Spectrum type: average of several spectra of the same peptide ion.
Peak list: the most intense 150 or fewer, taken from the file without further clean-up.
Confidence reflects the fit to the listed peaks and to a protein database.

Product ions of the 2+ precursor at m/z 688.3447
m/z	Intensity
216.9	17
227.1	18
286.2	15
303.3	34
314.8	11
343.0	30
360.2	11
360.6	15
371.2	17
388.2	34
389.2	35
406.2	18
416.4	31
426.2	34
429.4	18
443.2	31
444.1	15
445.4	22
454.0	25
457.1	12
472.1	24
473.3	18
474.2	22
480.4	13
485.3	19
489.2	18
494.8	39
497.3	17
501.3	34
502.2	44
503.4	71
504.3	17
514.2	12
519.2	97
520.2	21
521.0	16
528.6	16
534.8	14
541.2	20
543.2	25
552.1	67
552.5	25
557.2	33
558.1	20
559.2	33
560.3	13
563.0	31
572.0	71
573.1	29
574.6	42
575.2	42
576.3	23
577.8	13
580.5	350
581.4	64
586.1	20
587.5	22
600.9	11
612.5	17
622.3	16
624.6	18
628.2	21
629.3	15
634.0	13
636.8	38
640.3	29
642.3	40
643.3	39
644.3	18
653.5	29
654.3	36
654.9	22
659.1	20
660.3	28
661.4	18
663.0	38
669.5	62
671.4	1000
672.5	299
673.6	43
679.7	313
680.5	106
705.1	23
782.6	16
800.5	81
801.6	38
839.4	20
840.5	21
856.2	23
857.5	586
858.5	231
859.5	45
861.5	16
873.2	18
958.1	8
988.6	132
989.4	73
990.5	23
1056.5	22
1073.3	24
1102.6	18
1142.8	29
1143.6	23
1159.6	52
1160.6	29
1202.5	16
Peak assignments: 303.3 (y2), 416.4 (y3), 503.4 (y4), 671.4 (y6), 800.5 (y7), 857.5 (y8), 988.6 (y9), 494.8 (y9++), 1159.6 (y11), 580.5 (y11++), 388.2 (b4), 519.2 (b5), 576.3 (b6), 653.5 (y6-H2O), 839.4 (y8-H2O), 840.5 (y8-NH3), 501.3 (b5-H2O), 502.2 (b5-NH3), 559.2 (b6-NH3), 1056.5 (b11-NH3), 679.7 (precursor-H2O++), 504.3 (y4 iso1), 520.2 (b5 iso1), 560.3 (b6-NH3 iso1), 672.5 (y6 iso1), 801.6 (y7 iso1), 858.5 (y8 iso1), 989.4 (y9 iso1), 1160.6 (y11 iso1)
Hits:
  CIGNMGEPASLKR, probability 0.99
Formula: C56H98N18O18S2 | Theoretical neutral mass: 1374.6748 Da | Intensity explained: 65% | Species: Gallus gallus | Order not shown by the fragments: C1-I2, G3-N4, P8-A9, K12-R13

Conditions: Material from Gallus gallus was analysed. MS/MS fragmentation: CID. Fragment masses are of low resolution, good to about 0.5 m/z.